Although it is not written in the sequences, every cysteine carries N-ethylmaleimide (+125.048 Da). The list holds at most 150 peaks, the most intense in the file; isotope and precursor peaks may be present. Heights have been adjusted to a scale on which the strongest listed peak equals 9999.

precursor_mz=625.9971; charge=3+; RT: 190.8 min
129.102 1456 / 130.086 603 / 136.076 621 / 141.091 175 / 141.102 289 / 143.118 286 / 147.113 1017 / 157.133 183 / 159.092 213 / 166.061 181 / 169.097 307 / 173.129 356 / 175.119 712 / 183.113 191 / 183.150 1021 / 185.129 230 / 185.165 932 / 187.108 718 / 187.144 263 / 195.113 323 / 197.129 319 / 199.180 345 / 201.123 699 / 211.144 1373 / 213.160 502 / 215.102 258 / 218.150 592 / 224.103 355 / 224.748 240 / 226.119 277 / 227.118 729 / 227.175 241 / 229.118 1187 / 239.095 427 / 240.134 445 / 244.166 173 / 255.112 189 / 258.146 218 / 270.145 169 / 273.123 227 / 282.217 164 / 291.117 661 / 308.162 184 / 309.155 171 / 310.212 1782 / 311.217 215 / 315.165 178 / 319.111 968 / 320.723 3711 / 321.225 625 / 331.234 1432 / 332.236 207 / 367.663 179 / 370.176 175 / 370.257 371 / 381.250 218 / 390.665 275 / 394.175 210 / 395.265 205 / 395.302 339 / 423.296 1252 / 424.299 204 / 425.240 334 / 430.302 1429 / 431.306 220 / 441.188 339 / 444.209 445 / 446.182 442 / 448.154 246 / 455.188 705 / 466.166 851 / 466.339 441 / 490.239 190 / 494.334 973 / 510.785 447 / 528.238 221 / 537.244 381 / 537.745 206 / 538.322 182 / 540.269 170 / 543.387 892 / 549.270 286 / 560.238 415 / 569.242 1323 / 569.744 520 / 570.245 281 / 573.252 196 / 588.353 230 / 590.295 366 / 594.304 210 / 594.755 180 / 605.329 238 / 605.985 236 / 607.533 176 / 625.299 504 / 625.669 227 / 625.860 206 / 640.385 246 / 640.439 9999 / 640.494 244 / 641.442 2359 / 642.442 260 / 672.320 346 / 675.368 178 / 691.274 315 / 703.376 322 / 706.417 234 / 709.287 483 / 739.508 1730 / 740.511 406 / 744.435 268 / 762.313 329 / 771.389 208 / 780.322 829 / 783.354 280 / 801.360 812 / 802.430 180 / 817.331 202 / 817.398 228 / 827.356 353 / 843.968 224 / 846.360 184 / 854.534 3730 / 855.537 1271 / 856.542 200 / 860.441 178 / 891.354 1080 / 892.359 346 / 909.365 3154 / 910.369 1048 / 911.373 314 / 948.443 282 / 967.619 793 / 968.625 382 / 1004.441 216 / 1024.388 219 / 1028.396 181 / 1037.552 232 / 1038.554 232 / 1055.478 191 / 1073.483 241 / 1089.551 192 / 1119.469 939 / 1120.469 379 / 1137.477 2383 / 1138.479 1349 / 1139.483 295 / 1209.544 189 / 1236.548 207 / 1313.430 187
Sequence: (+42.01)-M(+15.99)FEKDAEIDVPLVLAK
Est. probability: 90%
Mods: acetylation on the N-terminus and oxidation on M1 | Explained intensity: 76% | Bonds covered: 13 of 15 | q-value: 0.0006 | From protein: Eukaryotic translation initiation factor 3 subunit C (eIF3c, A1ZAX1) | Protein positions: 296-311 | Organism: Drosophila melanogaster
Peaks accounted for: 640.439 (y6), 854.534 (y8), 320.723 (y6++), 909.365 (b7), 1137.477 (b9), 641.442 (y6 13C), 310.212 (int VPL), 739.508 (y7), 129.102 (y1-H2O), 331.234 (y3), 430.302 (y4), 211.144 (int PL), 1138.479 (b9 13C), 569.242 (b9++), 855.537 (y8 13C), 423.296 (int PLVL), 229.118 (int ID), 891.354 (b7-H2O), 910.369 (b7 13C), 183.150 (int PL-CO), 147.113 (y1), 494.334 (int PLVLA), 319.111 (b2-H2O), 1119.469 (b9-H2O), 185.165 (int LV-CO), 543.387 (y5), 466.166 (b3), 780.322 (b6), 967.619 (y9), 187.108 (int DV-CO), 455.188 (b7++), 201.123 (y2-NH3), 321.225 (y6++ 13C), 130.086 (y1-NH3), 218.150 (y2), 569.744 (b9++ 13C), 213.160 (int LV), 709.287 (b5), 240.134 (int EK-H2O), 444.209 (int EKDA), 446.182 (b7-H2O++), 560.238 (b9-H2O++), 740.511 (y7 13C), 968.625 (y9 13C), 1120.469 (b9-H2O 13C), 370.257 (y7++), 892.359 (b7-H2O 13C), 425.240 (int IDVP), 762.313 (b6-H2O), 197.129 (int VP), 691.274 (b5-H2O), 911.373 (b7 13C2), 1139.483 (b9 13C2), 570.245 (b9++ 13C2), 390.665 (b6++), 642.442 (y6 13C2), 215.102 (int DV), 448.154 (b3-H2O), 1073.483 (b9-CH4SO), 185.129 (int LA), 273.123 (b2-CH4SO), 843.968 (y15++), 431.306 (y4 13C), 258.146 (int EK), 1004.441 (b8-H2O), 311.217 (int VPL 13C), 332.236 (y3 13C), 1236.548 (b10), 424.299 (int PLVL 13C), 856.542 (y8 13C2), 157.133 (int LA-CO), 315.165 (int KDA)

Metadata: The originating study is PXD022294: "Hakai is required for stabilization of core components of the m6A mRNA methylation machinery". organism=Drosophila melanogaster. Sample details: strain: S2R+; material: cells; genotype: control knockdown (lacZ dsRNA). Digestion: trypsin. Instrument and fragmentation method: Q Exactive Plus, HCD.